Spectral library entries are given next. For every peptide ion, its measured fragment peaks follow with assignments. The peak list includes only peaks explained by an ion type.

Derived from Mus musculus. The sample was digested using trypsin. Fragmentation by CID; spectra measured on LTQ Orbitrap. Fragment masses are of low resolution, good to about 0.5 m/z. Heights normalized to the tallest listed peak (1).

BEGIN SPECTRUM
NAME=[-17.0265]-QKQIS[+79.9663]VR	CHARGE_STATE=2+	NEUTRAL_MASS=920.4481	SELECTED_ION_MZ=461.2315
mass/charge	I	assignment
175.1	0.01	y(1)
240.1	0.01	b(2)
274.1	0.02	y(2)
368.2	0.01	b(3)
412.4	1.00	precursor-H3PO4^2
441.2	0.06	y(3)
481.2	0.03	b(4)
584.3	0.01	y(5)-H3PO4
649.4	0.02	b(6)-H3PO4
END SPECTRUM
Match confidence: 99%

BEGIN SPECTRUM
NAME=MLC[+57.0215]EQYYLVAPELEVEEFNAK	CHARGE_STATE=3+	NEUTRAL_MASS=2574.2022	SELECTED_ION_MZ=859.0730
mass/charge	I	assignment
332.2	0.16	y(3)
479.3	0.47	y(4)
600.7	0.77	b(9)^2
608.2	0.38	y(5)
652.9	1.00	y(11)^2
685.0	0.16	b(11)^2
688.3	0.69	y(12)^2
737.3	0.42	y(6)
738.5	0.26	y(6)+i
794.3	0.43	y(14)^2
836.4	0.33	y(7)
920.0	0.88	b(15)^2
965.5	0.29	y(8)
970.3	0.21	b(7)-H2O
984.9	0.16	b(16)^2
988.4	0.40	b(7)
1122.3	0.48	b(18)^2
1180.0	0.21	b(19)^2
1215.0	0.32	b(20)^2
1304.6	0.51	y(11)
1305.7	0.23	y(11)+i
1375.6	0.26	y(12)
END SPECTRUM
Match confidence: 99%